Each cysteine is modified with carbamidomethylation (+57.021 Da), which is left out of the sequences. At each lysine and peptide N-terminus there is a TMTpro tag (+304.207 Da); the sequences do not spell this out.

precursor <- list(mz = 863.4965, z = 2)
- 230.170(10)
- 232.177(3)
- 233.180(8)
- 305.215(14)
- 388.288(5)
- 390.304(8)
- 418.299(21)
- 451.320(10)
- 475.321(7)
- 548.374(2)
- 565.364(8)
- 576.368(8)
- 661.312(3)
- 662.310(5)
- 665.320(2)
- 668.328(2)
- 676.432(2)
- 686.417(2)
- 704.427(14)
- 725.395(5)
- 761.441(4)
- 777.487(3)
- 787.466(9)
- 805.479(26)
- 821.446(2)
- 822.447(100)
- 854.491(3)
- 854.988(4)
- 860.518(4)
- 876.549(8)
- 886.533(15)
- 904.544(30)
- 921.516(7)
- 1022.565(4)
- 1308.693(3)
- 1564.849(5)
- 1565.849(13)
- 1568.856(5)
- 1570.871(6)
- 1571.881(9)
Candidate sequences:
1. LGTQTVPCNK	99%
Formula: C62[13C]14H130N16[15N]4O22S | Calculated monoisotopic mass: 1724.9740 Da | Error: +2.6 ppm | Share of listed intensity explained: 78% | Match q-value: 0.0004 | From protein: ADP-ribosyl cyclase/cyclic ADP-ribose hydrolase 1 (CD38, P28907) | Position in protein: 112-121
Peak assignments:
822.45,y_4
904.54,b_6
805.48,b_5
418.30,b_1
886.53,b_6-H2O
305.22,intact tag
704.43,b_4
451.32,y_1
787.47,b_5-H2O
876.55,a_6
390.30,a_1
565.36,y_2
576.37,b_3
921.52,y_5
475.32,b_2
725.40,y_3
854.99,prec-NH3(2+)
1022.57,y_6
1308.69,y_9
854.49,prec-H2O(2+)
676.43,a_4
548.37,a_3
686.42,b_4-H2O

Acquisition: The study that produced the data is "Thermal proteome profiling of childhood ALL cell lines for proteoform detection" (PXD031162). Sample species: Homo sapiens. Conditions of this sample: material: cells; health: childhood B cell precursor acute lymphoblastic leukemia; extract: soluble protein after heat treatment; fraction: 56. Proteolysis was carried out with trypsin. For these measurements the instrument was Q Exactive HF and fragmentation was done by HCD.